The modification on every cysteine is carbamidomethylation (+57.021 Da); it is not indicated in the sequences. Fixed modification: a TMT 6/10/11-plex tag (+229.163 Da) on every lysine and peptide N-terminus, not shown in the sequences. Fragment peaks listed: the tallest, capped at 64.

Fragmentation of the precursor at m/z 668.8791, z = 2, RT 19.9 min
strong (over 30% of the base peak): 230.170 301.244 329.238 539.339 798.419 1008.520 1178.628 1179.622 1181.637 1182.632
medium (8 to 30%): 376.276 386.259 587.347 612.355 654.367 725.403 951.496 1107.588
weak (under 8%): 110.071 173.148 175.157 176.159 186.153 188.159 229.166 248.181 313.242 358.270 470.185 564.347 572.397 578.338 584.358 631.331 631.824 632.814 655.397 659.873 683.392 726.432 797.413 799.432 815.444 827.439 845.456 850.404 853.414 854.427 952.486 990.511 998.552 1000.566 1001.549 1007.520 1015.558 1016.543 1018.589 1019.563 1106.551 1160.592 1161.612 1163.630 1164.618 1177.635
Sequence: VGPEADKY, very strong, 99%
Modifications: only the fixed ones
Calculated monoisotopic mass: 1335.7440 Da
Precursor error: -0.3 ppm
Backbone bonds with an ion: 6 of 7
Species: Homo sapiens
Precursor neutral mass: 1335.744 Da
Cleavage: one end was not made by the enzyme
Fragment assignments: intact tag (230.170) | y(7) (1008.520) | y(2) (539.339) | b(6) (798.419) | b(1) (329.238) | a(1) (301.244) | b(2) (386.259) | y(4) (725.403) | y(6) (951.496) | b(4) (612.355) | y(3) (654.367) | b(7)^2 (578.338) | b(5) (683.392) | a(4) (584.358) | prec-18^2 (659.873) | y(7)-18 (990.511) | a(5) (655.397)

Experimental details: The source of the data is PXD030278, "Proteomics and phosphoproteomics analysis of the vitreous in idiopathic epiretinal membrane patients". The sample material stems from Homo sapiens. Sample conditions: material: vitreous humor. The proteins underwent trypsin digestion. Instrument used: Orbitrap Exploris 480. Fragmentation used: HCD.